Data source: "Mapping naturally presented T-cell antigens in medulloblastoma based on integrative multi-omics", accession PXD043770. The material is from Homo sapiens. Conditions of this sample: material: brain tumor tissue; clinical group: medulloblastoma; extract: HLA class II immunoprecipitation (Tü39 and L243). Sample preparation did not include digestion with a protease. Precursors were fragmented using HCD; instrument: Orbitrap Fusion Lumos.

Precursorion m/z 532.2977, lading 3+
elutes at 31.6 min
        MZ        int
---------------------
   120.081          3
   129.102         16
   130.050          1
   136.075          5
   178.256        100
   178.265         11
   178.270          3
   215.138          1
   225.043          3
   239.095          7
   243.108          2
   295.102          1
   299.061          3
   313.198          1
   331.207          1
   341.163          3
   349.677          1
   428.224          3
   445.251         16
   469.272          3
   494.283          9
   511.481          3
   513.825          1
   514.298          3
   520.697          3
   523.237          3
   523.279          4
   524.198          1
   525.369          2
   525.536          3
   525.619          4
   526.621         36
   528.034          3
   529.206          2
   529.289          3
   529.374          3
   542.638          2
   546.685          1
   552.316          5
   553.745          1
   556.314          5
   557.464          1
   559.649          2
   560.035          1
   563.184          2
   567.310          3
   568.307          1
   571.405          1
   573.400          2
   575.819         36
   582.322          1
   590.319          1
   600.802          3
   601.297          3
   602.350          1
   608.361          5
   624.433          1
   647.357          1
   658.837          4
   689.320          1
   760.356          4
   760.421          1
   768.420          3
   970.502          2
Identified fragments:
445.251,y4
689.320,y6 +ED
760.356,y7 +A
970.502,y9 +PL
313.198,b5²⁺
575.819,b10²⁺
428.224,y4-NH3
608.361,b5-NH3
567.310,b10-NH3²⁺
526.621,precursor-NH3³⁺
Call: RQRLAPLAEDVRGN
Match confidence: good
Modified residues: none | Theoretical neutral mass: 1593.8699 Da | Precursor mass error: +0.8 ppm | Matched intensity: 29% | Backbone bonds with an ion: 4 of 13 | Source protein: Apolipoprotein A-IV (APOA4, P06727) | Residues whose order the peaks leave open: R1-A5, P6-L7, E9-D10, V11-N14